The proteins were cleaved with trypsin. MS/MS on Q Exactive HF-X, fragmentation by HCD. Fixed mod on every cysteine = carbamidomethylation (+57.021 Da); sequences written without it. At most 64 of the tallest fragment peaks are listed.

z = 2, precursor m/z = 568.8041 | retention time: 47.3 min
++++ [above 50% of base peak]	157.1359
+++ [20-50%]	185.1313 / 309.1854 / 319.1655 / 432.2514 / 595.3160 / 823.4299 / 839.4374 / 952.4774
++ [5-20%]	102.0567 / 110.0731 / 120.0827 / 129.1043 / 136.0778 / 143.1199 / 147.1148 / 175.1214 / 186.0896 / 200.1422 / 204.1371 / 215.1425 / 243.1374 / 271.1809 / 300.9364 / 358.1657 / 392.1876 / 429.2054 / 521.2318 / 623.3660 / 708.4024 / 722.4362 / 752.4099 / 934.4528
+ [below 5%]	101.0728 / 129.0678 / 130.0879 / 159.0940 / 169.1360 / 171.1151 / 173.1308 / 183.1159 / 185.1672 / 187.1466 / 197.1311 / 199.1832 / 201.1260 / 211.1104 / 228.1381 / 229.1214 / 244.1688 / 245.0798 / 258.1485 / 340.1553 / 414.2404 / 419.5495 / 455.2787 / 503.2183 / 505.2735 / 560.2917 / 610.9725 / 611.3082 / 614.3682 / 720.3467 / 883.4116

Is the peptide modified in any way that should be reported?
None to report.

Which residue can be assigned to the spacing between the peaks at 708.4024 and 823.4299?
Observed difference: 115.0275. Matching residue: aspartate (D). Residue mass: 115.0269.

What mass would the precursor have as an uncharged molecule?
1135.594 Da. Working: subtract the proton mass 1.00728 from the m/z, then multiply by 2.

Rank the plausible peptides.
ALEDLYLDGK - very high, 99%

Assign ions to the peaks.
{"y_1": 147.1148, "y_2": 204.1371, "y_3": 319.1655, "y_4": 432.2514, "y_5": 595.3160, "y_6": 708.4024, "y_7": 823.4299, "y_8": 952.4774, "b_2": 185.1313, "b_4": 429.2054, "y_1-H2O": 129.1043, "y_1-NH3": 130.0879, "y_4-H2O": 414.2404, "a_2": 157.1359, "precursor-NH3²⁺": 560.2917, "int. DL-CO": 201.1260, "int. LE-CO": 215.1425, "int. DL": 229.1214, "int. LE": 243.1374, "int. ED": 245.0798, "int. LED-H2O": 340.1553, "int. LED": 358.1657, "int. DLY": 392.1876, "int. DLYL": 505.2735, "int. EDLY": 521.2318, "imm E": 102.0567, "imm Y": 136.0778}